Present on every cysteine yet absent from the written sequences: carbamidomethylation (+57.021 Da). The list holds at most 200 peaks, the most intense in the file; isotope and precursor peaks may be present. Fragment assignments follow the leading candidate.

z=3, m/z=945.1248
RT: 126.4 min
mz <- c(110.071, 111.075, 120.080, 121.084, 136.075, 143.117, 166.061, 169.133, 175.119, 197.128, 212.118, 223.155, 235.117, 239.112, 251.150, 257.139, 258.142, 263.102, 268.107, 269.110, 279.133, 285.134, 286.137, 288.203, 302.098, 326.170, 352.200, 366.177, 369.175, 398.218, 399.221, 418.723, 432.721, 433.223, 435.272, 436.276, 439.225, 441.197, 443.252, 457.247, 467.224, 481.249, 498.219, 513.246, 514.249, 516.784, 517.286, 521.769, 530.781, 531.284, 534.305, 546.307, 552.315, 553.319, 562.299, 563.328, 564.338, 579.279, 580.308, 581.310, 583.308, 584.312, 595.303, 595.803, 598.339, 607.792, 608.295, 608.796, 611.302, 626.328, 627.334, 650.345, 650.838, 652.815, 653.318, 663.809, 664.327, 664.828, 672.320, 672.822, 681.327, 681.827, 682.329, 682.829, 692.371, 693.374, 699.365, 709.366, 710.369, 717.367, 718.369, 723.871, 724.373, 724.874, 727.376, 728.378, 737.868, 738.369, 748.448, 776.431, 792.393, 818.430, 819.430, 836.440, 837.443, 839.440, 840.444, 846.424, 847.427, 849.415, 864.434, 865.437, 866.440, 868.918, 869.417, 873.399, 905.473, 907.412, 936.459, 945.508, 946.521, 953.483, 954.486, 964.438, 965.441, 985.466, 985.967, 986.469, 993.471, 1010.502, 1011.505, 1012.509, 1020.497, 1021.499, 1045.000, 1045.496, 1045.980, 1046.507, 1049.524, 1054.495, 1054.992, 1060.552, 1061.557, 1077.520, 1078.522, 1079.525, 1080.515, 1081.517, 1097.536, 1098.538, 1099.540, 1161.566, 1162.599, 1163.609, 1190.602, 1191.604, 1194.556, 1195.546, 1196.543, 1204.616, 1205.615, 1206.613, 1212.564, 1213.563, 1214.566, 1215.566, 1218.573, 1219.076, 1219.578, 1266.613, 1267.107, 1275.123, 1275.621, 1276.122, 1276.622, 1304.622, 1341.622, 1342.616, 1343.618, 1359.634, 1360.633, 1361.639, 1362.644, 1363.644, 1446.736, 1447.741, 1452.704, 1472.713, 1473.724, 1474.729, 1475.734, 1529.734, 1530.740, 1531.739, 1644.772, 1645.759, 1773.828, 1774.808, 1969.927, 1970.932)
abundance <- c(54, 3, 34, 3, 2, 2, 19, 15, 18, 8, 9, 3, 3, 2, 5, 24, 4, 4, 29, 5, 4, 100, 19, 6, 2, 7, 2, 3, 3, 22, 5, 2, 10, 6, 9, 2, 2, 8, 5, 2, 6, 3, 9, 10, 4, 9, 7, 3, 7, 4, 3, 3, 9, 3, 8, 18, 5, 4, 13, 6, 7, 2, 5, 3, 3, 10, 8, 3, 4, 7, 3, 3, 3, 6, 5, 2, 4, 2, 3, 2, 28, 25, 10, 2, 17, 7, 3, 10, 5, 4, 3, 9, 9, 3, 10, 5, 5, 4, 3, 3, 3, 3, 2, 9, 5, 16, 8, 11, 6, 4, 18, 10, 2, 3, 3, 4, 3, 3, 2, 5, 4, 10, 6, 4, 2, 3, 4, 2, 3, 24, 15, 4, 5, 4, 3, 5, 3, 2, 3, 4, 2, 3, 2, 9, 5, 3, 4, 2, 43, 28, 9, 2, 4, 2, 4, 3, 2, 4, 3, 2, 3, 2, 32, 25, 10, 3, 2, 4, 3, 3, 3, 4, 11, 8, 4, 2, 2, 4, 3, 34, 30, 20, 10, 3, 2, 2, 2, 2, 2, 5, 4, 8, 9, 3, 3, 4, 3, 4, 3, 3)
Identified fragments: H immonium = 110.071, H immonium M+1 = 111.075, F immonium = 120.080, F immonium M+1 = 121.084, internal-PV-CO = 169.133, y1 = 175.119, internal-PV = 197.128, internal-HL-CO = 223.155, internal-HP = 235.117, internal-TH = 239.112, internal-HL = 251.150, a2 = 257.139, a2 M+1 = 258.142, internal-FD = 263.102, b2 = 285.134, internal-DGI = 286.137, y2 = 288.203, internal-EDG = 302.098, internal-PVE = 326.170, internal-LTH = 352.200, internal-HLD = 366.177, b3 = 398.218, b3 M+1 = 399.221, b7^2 = 432.721, b7^2 M+1 = 433.223, y3 = 435.272, y3 M+1 = 436.276, internal-PVED = 441.197, internal-LDLT = 443.252, internal-DLTH = 467.224, b8^2 = 481.249, internal-PVEDG = 498.219, b4 = 513.246, b4 M+1 = 514.249, b9^2 = 530.781, b9^2 M+1 = 531.284, y4-NH3 = 546.307, y4 = 563.328, b10^2 = 595.303, b10^2 M+1 = 595.803, internal-PVEDGI = 611.302, b5 = 626.328, b5 M+1 = 627.334, b11^2 = 652.815, b11^2 M+1 = 653.318, b12-H2O^2 = 672.320, b12-H2O^2 M+1 = 672.822, b12^2 = 681.327, b12^2 M+1 = 681.827, b12^2 M+2 = 682.329, b12^2 M+3 = 682.829, y5 = 692.371, y5 M+1 = 693.374, b6-H2O = 709.366, b6-H2O M+1 = 710.369, b6 = 727.376, b6 M+1 = 728.378, b13^2 = 737.868, b13^2 M+1 = 738.369, a7 = 836.440, a7 M+1 = 837.443, y6 = 839.440, y6 M+1 = 840.444, b7-H2O = 846.424, b7-H2O M+1 = 847.427, b7 = 864.434, b7 M+1 = 865.437, b7 M+2 = 866.440, b15^2 = 868.918, b15^2 M+1 = 869.417, y7-NH3 = 936.459, y7 = 953.483, y7 M+1 = 954.486, y17^2 = 985.466, y17^2 M+1 = 985.967, y17^2 M+2 = 986.469, y8-NH3 = 993.471, y8 = 1010.502, y8 M+1 = 1011.505, y8 M+2 = 1012.509, y18-H2O^2 = 1045.000, y18-H2O^2 M+1 = 1045.496, b9 = 1060.552, b9 M+1 = 1061.557, y9-NH3 = 1080.515, y9-NH3 M+1 = 1081.517, y9 = 1097.536, y9 M+1 = 1098.538, y9 M+2 = 1099.540, y10-H2O = 1194.556, y10-NH3 = 1195.546, y10-NH3 M+1 = 1196.543, y10 = 1212.564, y10 M+1 = 1213.563, y10 M+2 = 1214.566, y10 M+3 = 1215.566, y21^2 = 1218.573, y21^2 M+1 = 1219.076, y21^2 M+2 = 1219.578, y22-NH3^2 = 1266.613, y22-NH3^2 M+1 = 1267.107, y22^2 = 1275.123, y22^2 M+1 = 1275.621, y22^2 M+2 = 1276.122, a11 = 1276.622, b11 = 1304.622, y11-H2O = 1341.622, y11-NH3 = 1342.616, y11-NH3 M+1 = 1343.618, y11 = 1359.634, y11 M+1 = 1360.633, y11 M+2 = 1361.639, y11 M+3 = 1362.644, a13 = 1446.736, a13 M+1 = 1447.741, y12 = 1472.713, y12 M+1 = 1473.724, b13 = 1474.729, b13 M+1 = 1475.734, y13 = 1529.734, y13 M+1 = 1530.740, y13 M+2 = 1531.739, y14 = 1644.772, y17 = 1969.927, y17 M+1 = 1970.932
Peptide call: FHLDLTHPVEDGIFDSGNFEQFLR [99%]
Modifications: none | Molecular formula: C130H185N33O39 | Share of listed intensity explained: 77% | Backbone bonds with an ion: 22 of 23

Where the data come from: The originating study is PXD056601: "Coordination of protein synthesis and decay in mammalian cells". The sample was prepared from Mus musculus. Peptides were produced with trypsin as the protease. Acquisition: HCD on Orbitrap Exploris 480.